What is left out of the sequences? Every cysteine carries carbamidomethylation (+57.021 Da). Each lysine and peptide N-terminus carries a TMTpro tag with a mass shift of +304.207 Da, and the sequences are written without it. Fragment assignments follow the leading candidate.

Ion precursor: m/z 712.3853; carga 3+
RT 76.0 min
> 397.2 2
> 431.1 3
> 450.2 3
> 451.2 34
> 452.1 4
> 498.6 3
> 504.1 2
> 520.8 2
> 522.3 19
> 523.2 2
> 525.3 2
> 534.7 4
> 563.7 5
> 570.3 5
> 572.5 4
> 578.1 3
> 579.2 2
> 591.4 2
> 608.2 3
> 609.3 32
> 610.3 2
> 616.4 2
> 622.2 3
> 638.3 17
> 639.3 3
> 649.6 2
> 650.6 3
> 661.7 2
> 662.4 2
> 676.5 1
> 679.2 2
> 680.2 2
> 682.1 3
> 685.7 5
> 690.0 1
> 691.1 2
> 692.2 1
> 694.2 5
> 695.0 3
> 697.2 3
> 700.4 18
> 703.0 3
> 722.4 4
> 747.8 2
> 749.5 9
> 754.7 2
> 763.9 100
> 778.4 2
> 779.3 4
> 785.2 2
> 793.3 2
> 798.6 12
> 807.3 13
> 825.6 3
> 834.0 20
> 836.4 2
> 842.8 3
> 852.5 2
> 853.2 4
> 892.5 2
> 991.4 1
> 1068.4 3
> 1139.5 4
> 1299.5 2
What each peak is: 451.2: y1 | 452.1: y1 isotope | 522.3: y2 | 523.2: y2 isotope | 570.3: b8(2+) | 609.3: y3 | 638.3: b3 | 639.3: b3 isotope | 722.4: y4 | 749.5: y11(2+) | 763.9: b11(2+) | 798.6: b12-H2O(2+) or y12(2+) | 807.3: b12(2+) | 834.0: b13-H2O(2+) | 836.4: y5 | 842.8: b13(2+) | 1068.4: b7 | 1139.5: b8 | 1299.5: b9
Call: SFVPEGFACNLSAK
Certainty: 99%
Elemental formula: C84[13C]14H153N19[15N]4O27S
Theoretical neutral mass: 2134.1378 Da
Matched intensity: 69%
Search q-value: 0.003
Species: Homo sapiens
Measured neutral mass: 2134.134 Da

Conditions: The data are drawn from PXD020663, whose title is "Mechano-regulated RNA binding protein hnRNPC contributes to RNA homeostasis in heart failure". The sample originates from Homo sapiens. FASP tryptic digestion, TMTpro 16-plex or TMT 10-plex labelling, basic reversed-phase prefractionation into 10 concatenated fractions, nanoLC on C18 Orbitrap Fusion Lumos, data-dependent SPS-MS3 reporter quantitation. Proteins were proteolysed with trypsin. Fragmentation was carried out by CID, with Orbitrap Fusion Lumos as the instrument. The fragment scans are low resolution (about ±0.5 m/z).